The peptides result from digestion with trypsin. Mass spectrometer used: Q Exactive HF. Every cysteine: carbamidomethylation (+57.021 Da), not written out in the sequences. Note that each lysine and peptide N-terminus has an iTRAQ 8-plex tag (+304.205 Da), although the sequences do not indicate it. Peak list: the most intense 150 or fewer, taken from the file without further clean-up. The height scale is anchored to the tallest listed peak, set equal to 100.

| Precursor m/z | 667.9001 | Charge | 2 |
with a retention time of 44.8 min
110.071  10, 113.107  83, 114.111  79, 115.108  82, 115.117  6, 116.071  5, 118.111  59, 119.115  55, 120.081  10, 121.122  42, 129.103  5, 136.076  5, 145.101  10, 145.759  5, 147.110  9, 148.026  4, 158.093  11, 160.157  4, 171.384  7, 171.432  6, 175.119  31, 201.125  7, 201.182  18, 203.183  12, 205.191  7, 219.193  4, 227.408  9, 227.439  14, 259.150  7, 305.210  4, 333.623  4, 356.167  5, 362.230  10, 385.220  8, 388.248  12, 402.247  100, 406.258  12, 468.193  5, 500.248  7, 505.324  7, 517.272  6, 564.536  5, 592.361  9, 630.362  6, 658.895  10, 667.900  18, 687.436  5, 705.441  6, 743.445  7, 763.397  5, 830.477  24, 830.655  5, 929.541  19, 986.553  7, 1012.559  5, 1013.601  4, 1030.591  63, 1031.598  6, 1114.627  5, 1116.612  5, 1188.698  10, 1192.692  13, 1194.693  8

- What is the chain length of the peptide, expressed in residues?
  It has 10 residues.

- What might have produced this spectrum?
  TVSLLDGGLR
Conf.: confident, 99%

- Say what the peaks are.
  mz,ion
175.12,y(1)
402.25,y(4)
517.27,y(5)
630.36,y(6)
743.45,y(7)
830.48,y(8)
929.54,y(9)
406.26,b(1)
505.32,b(2)
592.36,b(3)
705.44,b(4)
158.09,y(1)-NH3
385.22,y(4)-NH3
500.25,y(5)-NH3
687.44,b(4)-H2O
658.90,precursor-H2O(2+)
667.90,precursor(2+)
201.13,int(SL)
113.11,reporter
114.11,reporter
115.11,reporter
115.12,reporter
118.11,reporter
119.12,reporter
121.12,reporter